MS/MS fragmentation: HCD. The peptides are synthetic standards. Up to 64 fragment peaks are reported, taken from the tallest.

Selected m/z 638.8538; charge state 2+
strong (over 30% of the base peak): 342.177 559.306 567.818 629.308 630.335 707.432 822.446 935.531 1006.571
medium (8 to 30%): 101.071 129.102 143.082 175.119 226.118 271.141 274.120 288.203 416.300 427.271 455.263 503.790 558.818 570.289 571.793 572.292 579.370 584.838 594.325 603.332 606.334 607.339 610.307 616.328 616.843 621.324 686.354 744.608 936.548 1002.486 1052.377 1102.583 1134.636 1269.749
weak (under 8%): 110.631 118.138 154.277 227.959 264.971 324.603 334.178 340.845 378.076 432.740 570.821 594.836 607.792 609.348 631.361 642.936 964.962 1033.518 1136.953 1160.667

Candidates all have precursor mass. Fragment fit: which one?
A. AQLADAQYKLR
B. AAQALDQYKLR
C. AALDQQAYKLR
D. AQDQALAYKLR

B, i.e. AAQALDQYKLR.

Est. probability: 0.99
Marked peaks:
* 567.82 = y9²⁺
* 630.34 = precursor-NH3²⁺
* 822.45 = y6
* 1006.57 = y8
* 935.53 = y7
* 559.31 = y9-NH3²⁺
* 342.18 = b4
* 271.14 = b3
* 288.20 = y2
* 503.79 = y8²⁺
* 455.26 = b5
* 175.12 = y1
* 603.33 = y10²⁺
* 570.29 = b6
* 594.33 = y10-H2O²⁺
* 558.82 = y9-H2O²⁺
* 101.07 = immonium Q
* 416.30 = y3
* 579.37 = y4
* 427.27 = a5
* 1134.64 = y9
* 1102.58 = b10
* 143.08 = b2